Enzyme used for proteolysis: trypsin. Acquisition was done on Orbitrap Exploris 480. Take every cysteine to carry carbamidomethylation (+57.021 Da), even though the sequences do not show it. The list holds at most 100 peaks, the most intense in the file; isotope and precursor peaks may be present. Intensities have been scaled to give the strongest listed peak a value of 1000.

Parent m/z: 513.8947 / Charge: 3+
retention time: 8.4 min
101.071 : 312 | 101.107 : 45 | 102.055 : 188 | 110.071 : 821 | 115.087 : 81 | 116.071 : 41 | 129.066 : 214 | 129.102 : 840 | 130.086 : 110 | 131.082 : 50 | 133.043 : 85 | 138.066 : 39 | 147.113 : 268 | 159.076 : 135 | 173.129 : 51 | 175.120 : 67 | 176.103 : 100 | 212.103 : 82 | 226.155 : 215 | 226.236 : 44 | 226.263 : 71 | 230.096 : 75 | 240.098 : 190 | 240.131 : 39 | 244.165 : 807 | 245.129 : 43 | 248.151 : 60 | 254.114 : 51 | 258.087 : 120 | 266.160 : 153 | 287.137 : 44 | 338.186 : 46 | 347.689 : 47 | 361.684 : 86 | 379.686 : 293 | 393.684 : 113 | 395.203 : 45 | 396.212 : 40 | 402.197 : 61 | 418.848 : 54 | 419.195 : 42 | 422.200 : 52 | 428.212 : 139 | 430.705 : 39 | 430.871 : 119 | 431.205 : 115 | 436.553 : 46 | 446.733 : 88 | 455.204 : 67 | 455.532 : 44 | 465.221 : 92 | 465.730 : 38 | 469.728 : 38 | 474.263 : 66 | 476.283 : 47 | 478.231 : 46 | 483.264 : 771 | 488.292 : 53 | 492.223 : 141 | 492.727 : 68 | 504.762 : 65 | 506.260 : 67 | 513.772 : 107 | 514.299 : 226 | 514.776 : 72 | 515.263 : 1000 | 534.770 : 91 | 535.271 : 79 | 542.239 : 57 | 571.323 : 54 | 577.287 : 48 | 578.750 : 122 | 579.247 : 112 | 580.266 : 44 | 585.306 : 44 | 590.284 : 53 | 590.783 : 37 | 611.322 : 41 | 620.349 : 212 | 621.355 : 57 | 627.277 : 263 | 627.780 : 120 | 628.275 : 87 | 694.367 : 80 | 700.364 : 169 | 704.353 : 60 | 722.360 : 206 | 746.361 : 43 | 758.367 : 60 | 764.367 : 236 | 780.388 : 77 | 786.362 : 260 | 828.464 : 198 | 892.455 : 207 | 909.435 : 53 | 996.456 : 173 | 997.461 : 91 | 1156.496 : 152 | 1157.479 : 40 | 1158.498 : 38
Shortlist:
1. TGQPCSECPGKYR (fairly confident, 90%)
Chemical formula: C62H98N20O22S2
Calculated mass: 1538.6606 Da
Precursor error: +1.1 ppm
Explained intensity: 18%
Cleavages seen: 9 of 12
Residues the ladder does not order: T1-G2, P9-K11
What each peak is: 101.071 is imm Q; 101.107 is imm K; 102.055 is imm E; 131.082 is a2; 133.043 is imm C(cam); 159.076 is b2; 175.120 is y1; 287.137 is b3; 338.186 is y2; 578.750 is y9²⁺; 579.247 is y9²⁺ M+1; 620.349 is y5; 621.355 is y5 M+1; 627.277 is y10²⁺; 627.780 is y10²⁺ M+1; 780.388 is y6; 909.435 is y7; 996.456 is y8; 997.461 is y8 M+1; 1156.496 is y9